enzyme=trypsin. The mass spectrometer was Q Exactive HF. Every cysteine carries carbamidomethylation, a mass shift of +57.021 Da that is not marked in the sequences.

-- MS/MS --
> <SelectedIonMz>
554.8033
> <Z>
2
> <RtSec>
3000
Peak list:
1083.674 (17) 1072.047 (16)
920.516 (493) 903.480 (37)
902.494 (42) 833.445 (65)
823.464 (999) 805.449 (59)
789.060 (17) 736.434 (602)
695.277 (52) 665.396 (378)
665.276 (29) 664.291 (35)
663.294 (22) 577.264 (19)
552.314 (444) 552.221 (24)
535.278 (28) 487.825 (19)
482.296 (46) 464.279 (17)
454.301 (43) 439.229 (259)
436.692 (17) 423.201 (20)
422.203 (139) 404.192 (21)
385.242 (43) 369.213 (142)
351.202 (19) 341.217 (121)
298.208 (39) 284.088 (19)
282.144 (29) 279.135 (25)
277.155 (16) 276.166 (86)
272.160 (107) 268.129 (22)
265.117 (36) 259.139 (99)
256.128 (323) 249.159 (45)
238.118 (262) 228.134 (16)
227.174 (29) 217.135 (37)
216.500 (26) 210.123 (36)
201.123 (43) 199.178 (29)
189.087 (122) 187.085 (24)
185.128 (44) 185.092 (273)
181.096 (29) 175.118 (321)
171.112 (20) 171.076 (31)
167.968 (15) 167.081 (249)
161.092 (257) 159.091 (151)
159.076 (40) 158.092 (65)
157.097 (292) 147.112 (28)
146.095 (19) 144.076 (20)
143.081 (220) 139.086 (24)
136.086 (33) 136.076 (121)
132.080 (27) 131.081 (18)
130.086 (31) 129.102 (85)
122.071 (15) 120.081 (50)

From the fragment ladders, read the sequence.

Precursor: m/z 554.8033; charge: 2+; neutral mass: 1107.592 Da.

The y ladder begins at 19.018 (water plus a proton) and is read from the C-terminus:
y1 175.118: +156.100 = R
y2 276.166: +101.048 = T
y3 439.229: +163.063 = Y
y4 552.314: +113.085 = L/I
y5 665.396: +113.082 = L/I
y6 736.434: +71.038 = A
y7 823.464: +87.030 = S
y8 920.516: +97.052 = P
Between the last y ion and the whole peptide (MH+): 188.08 = tentatively S + T, order unknown

b ladder, starting at 1.007 for a proton, read from the N-terminus:
b2 189.087: +188.080 = tentatively G + M, or S + T, order unknown
b(n) 833.445: +644.358 = an unresolved gap
From the final b ion to the whole peptide (MH+ minus water): 257.14 = tentatively E + K, or R + T, order unknown

Together the steps give [188.080]PSALLYTR, with each open stretch written as its mass. Any L could be I.

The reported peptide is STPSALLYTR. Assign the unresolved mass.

- ST: calculated 188.080, observed 188.080
Total: 1107.592 Da calculated, 1107.592 Da from the precursor.

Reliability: 99%
Ions assigned: 131.081 is internal SA-CO, 136.076 is imm. Y, 157.097 is internal PS-CO, 158.092 is y1-NH3, 159.076 is internal SA, 161.092 is a2, 167.081 is internal PS-H2O, 171.076 is b2-H2O, 175.118 is y1, 185.092 is internal PS, 185.128 is internal AL, 189.087 is b2, 199.178 is internal LL-CO, 227.174 is internal LL, 238.118 is internal PSA-H2O, 249.159 is internal LY-CO, 256.128 is internal PSA, 259.139 is y2-NH3, 265.117 is internal YT, 268.129 is b3-H2O, 272.160 is internal SAL, 276.166 is y2, 277.155 is internal LY, 369.213 is internal PSAL, 385.242 is internal SALL, 422.203 is y3-NH3, 439.229 is y3, 482.296 is internal PSALL, 552.314 is y4, 665.396 is y5, 736.434 is y6, 805.449 is y7-H2O, 823.464 is y7, 833.445 is b8, 920.516 is y8